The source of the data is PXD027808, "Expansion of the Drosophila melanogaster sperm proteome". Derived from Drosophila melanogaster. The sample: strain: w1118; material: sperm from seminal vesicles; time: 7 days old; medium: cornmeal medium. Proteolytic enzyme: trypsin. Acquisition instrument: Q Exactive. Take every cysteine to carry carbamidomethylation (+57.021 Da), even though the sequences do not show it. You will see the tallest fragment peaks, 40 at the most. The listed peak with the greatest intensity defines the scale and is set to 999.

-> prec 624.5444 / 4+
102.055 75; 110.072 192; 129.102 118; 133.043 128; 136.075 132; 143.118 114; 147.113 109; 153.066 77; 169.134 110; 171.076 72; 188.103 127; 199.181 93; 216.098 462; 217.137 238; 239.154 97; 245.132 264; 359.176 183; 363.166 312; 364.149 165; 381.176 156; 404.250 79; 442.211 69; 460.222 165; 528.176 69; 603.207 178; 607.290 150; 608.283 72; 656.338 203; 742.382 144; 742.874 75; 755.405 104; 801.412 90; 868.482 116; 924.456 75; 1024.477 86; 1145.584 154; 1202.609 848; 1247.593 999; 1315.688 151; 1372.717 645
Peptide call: EAESM(+15.99)GLCTQGLGGGYLVHDKEK
Estimated probability: 0.90
Monoisotopic mass: 2494.1468 Da
Precursor mass error: +0.7 ppm
Explained intensity: 45%
Bonds covered: 10 of 22
Measured neutral mass: 2494.148 Da
Fragment matches: y11 at 1202.609, y13 at 1372.717, y5 at 656.338, H immonium at 110.072, b6-18 at 603.207, y10 at 1145.584, y12 at 1315.688, y14-17(2+) at 742.382, Y immonium at 136.075, C(cam) immonium at 133.043, y1-18 at 129.102, y7 at 868.482, y1 at 147.113, y6 at 755.405, y15(2+) at 801.412, y3 at 404.250, a1 at 102.055